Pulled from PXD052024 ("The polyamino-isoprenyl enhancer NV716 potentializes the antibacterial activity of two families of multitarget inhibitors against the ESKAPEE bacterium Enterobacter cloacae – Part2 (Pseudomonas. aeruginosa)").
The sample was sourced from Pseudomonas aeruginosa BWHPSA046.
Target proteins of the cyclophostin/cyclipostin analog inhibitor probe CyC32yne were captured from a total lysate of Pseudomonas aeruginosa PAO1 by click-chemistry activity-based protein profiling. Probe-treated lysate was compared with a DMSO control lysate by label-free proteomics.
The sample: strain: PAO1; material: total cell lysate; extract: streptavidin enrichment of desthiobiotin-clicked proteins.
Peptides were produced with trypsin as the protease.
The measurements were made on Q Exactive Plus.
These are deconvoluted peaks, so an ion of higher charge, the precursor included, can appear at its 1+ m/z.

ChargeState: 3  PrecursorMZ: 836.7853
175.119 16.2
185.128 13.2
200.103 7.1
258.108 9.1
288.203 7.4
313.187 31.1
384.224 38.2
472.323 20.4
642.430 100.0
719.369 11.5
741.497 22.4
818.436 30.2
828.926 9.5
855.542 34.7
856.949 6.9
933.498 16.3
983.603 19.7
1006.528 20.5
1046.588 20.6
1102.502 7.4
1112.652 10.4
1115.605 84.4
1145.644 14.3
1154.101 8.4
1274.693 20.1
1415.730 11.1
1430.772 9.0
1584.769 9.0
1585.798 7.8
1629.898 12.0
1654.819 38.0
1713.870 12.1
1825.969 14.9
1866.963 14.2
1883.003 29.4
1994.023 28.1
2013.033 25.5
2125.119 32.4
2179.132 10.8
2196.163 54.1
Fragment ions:
y1 175.119
y2 288.203
y4 472.323
y6 642.430
y7 741.497
y8 855.542
y9 983.603
y10 1112.652
y15^2 856.949
y16 1825.969
y17 1883.003
y18^2 1006.528
y19 2125.119
y20 2196.163
b2 185.128
b3 313.187
b4 384.224
y17-NH3^2 933.498
y18-H2O 1994.023
y20-NH3 2179.132
y21-NH3^2 1154.101
internal-QA 200.103
internal-EQ 258.108
Peptide matches: {"ALQAIEGLKGD(cam)NEEQNVGIALLR": 0.35, "ALQAIEGLKGDNE(cam)EQNVGIALLR": 0.30, "ALQAIEGLK(cam)GDNEEQNVGIALLR": 0.05}
Neutral mass: 2507.334 Da